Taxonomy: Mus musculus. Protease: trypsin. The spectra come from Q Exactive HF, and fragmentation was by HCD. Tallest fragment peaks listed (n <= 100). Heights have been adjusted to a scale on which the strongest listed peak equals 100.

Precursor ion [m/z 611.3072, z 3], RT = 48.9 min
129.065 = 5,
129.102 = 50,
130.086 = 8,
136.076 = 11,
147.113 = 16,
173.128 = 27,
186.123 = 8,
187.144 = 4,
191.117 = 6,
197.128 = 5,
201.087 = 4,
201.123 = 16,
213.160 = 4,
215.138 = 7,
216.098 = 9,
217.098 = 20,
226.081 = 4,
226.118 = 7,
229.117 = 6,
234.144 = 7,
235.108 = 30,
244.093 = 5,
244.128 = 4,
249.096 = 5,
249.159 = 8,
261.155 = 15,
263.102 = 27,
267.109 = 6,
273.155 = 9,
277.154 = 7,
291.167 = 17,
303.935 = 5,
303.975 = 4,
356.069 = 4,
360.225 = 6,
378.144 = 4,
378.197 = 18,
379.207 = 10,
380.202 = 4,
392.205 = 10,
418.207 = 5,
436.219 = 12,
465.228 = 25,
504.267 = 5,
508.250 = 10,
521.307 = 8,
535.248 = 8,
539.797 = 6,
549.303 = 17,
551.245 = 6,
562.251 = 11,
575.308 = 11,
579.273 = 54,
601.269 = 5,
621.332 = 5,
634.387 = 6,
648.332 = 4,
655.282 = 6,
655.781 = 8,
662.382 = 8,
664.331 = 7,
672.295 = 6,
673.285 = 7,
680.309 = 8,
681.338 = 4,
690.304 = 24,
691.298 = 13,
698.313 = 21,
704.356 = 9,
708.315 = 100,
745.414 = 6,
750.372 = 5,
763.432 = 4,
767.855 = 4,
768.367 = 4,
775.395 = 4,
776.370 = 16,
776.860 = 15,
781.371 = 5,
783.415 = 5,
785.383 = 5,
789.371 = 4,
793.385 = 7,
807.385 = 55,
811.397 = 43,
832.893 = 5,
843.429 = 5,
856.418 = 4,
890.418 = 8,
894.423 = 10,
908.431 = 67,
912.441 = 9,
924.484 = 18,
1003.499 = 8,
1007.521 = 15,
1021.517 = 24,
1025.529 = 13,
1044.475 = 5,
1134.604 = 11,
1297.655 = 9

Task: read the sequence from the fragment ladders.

A precursor at m/z 611.3072 with charge 3+ means a neutral mass of 1830.900 Da.

y ladder, starting at 19.018 for water plus a proton, read from the C-terminus:
y1 147.113: +128.095 = K
y2 234.144: +87.031 = S
y3 291.167: +57.023 = G
y4 378.197: +87.030 = S
y5 465.228: +87.031 = S
y6 579.273: +114.045 = N
y7 708.315: +129.042 = E
y8 807.385: +99.070 = V
y9 908.431: +101.046 = T
y10 1021.517: +113.086 = L/I
y11 1134.604: +113.087 = L/I
y12 1297.655: +163.051 = Y
The gap from the last y ion to the whole peptide (MH+) is 534.25, which corresponds to a gap, left open

b-ion series, N-terminus onward, starting at 1.007 (a proton):
b2 263.102: +262.095 = a gap that could be D + F, or M + M
b ion 535.248: +272.146 = a gap, left open
b ion 698.313: +163.065 = Y
b ion 811.397: +113.084 = L/I
b ion 924.484: +113.087 = L/I
b ion 1025.529: +101.045 = T

Putting the steps together: <262.095><272.146>YLLTVENSSGSK. This is not a full sequence. Leu and Ile weigh the same, so both are written L.

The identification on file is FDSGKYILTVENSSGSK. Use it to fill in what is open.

262.095 = FD (calculated 262.095)
272.146 = SGK (calculated 272.148)
Its calculated mass is 1830.900 Da, and the precursor gives 1830.900.

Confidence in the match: high
Assigned peaks: y1-H2O 129.102, y1-NH3 130.086, imm(Y) 136.076, y1 147.113, int TV-CO 173.128, int GK 186.123, int LT-CO 187.144, int LT-H2O 197.128, int TV 201.123, int LT 215.138, int EN-CO 216.098, int EN-H2O 226.081, int VE 229.117, y2 234.144, a2 235.108, int EN 244.093, int YI-CO 249.159, b2 263.102, y3-H2O 273.155, int YI 277.154, y3 291.167, y4 378.197, int SGKY 436.219, y5 465.228, b9-H2O²⁺ 504.267, b5 535.248, y6-NH3 562.251, y6 579.273, b6-H2O 680.309, y7-H2O 690.304, y7-NH3 691.298, b6 698.313, y7 708.315, y8-H2O 789.371, b7-H2O 793.385, y8 807.385, b7 811.397, y9-H2O 890.418, y9 908.431, b8 924.484, y10-H2O 1003.499, b9-H2O 1007.521, y10 1021.517, b9 1025.529, y11 1134.604, y12 1297.655